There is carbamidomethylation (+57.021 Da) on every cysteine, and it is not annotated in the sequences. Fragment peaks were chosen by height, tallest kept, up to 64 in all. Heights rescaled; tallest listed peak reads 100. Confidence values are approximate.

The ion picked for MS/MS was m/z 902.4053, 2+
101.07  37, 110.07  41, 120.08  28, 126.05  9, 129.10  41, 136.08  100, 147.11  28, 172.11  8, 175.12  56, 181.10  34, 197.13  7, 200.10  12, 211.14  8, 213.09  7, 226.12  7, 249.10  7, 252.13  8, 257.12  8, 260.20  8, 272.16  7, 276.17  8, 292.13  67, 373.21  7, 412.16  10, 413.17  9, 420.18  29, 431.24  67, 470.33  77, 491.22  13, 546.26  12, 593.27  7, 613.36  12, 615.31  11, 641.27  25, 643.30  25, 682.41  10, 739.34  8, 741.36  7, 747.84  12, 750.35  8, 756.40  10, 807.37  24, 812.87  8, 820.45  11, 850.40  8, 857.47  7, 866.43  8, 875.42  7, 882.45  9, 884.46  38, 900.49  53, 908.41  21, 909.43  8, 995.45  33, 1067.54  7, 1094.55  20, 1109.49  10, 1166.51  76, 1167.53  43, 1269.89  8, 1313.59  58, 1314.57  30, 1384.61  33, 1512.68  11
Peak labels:
y1 +R	175.12
y4 +GQA	431.24
y5 +D	546.26
y7 +GF	750.35
y8 +G	807.37
y9 +T	908.41
y10 +S	995.45
y11 +N	1109.49
y12 +G	1166.51
y13 +F	1313.59
y14 +A	1384.61
y15 +Q	1512.68
b2 +YQ	292.13
b3 +Q	420.18
b4 +A	491.22
y15-H2O++	747.84
int. QA-CO	172.11
int. QA	200.10
int. QQ	257.12
Imm-Q	101.07
Imm-F	120.08
Imm-Y	136.08
Match: YQQAFGNSTGGFDGQAR, confident, 99%
Modifications: none; Formula: C77H110N24O27; Error: -0.7 ppm; Share of listed intensity explained: 51%; Bonds covered: 12 of 16; Protein: RNA-binding protein 14 (RBM14, Q96PK6); Position in protein: 187-203; Measured neutral mass: 1802.796 Da; Order not shown by the fragments: Y1-Q2, G11-F12, G14-A16

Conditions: The biological material was derived from Homo sapiens. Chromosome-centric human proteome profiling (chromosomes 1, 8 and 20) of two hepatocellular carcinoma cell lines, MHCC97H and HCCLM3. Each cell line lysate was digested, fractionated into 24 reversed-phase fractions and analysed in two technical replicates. Experimental condition: run type: fraction series; strain: MHCC97H; material: cells; health: hepatocellular carcinoma; method: Q Exactive, data-dependent LC-MS/MS. Fragmentation used: HCD.